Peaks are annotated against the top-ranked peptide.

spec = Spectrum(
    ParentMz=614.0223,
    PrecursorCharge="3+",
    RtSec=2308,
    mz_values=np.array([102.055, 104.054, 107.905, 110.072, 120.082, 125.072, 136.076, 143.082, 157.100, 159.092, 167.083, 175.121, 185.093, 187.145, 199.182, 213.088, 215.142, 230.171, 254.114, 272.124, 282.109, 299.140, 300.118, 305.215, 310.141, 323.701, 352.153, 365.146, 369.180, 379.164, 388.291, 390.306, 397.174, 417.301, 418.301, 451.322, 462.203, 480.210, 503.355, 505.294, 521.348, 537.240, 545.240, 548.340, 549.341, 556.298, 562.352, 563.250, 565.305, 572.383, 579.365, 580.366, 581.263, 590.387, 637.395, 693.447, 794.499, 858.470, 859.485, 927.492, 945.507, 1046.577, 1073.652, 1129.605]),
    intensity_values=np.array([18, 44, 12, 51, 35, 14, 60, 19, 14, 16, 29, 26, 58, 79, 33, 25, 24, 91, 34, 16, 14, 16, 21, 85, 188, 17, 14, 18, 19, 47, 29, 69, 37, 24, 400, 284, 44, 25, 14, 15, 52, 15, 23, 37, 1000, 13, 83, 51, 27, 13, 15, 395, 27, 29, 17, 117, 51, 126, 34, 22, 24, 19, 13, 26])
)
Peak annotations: y(1) 451.322, y(2) 580.366, y(3) 693.447, y(4) 794.499, b(1) 418.301, b(2) 549.341, b(5) 858.470, b(6) 945.507, y(2)-H2O 562.352, b(6)-H2O 927.492, a(1) 390.306, a(2) 521.348, internal-PD-CO 185.093, internal-TI-CO 187.145, internal-PD 213.088, internal-TI 215.142, internal-PDS-H2O 282.109, internal-PDS 300.118, internal-PPD 310.141, internal-PPDS 397.174, imm. E 102.055, imm. M 104.054, whole tag 305.215
Leading candidate: (tmtpro)-LMPPDSTTIEK(tmtpro)
P(correct): 0.99
Other candidates: none in contention
Elemental formula: C69[13C]14H140N14[15N]4O25S | Theoretical neutral mass: 1839.0309 Da | Precursor error: +7.7 ppm | Intensity explained: 75% | Backbone bonds with an ion: 8 of 10 | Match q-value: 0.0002 | Organism: Mus musculus | Neutral mass: 1839.045 Da

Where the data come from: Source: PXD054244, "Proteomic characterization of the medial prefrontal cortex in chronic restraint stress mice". The sample was prepared from Mus musculus. Recorded for this sample: material: medial prefrontal cortex. The protein sample was treated with trypsin for digestion. MS instrument: Orbitrap Fusion Lumos.